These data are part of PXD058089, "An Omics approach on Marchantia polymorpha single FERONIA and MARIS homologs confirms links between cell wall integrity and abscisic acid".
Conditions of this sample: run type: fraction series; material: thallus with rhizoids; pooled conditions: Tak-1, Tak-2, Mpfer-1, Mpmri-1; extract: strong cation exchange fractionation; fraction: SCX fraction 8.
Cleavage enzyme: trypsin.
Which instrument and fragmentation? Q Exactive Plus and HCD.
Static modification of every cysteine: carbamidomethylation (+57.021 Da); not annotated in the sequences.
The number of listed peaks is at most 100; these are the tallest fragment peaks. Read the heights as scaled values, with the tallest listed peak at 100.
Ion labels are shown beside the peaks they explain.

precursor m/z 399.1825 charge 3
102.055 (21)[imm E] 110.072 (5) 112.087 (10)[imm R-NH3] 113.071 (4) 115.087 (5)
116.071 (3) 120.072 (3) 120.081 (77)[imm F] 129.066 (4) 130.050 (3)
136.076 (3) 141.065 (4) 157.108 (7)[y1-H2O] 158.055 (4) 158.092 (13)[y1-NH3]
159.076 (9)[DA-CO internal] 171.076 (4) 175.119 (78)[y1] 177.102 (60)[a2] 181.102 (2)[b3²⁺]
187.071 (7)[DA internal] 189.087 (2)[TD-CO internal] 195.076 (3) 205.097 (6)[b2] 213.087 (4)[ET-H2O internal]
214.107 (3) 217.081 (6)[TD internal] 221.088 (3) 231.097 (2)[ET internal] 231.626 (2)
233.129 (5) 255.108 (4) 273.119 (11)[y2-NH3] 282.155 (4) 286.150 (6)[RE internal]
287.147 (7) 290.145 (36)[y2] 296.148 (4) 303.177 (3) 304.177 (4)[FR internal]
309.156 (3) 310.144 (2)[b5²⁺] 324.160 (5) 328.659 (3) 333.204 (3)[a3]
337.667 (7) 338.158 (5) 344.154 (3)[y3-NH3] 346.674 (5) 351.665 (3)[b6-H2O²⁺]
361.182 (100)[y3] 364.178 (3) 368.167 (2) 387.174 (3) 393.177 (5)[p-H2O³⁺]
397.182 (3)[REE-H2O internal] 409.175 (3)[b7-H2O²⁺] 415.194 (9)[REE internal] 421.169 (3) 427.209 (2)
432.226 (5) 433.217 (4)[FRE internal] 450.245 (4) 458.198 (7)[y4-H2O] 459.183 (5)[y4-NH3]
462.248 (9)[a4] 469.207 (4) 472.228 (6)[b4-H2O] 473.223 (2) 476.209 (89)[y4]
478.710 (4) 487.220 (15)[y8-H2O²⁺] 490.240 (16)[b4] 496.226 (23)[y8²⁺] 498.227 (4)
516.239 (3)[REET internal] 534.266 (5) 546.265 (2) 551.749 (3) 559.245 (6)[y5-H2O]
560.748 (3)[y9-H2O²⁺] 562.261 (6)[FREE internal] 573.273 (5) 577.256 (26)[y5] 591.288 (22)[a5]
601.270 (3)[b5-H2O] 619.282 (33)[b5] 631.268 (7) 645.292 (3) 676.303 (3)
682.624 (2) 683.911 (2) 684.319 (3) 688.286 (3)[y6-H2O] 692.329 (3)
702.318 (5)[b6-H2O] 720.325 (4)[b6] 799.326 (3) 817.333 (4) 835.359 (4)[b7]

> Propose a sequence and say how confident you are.
GFREETDADR
Estimated probability: 0.99

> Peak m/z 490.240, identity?
m/z 490.240: b4, the first 4 residues (GFRE), charge 1+.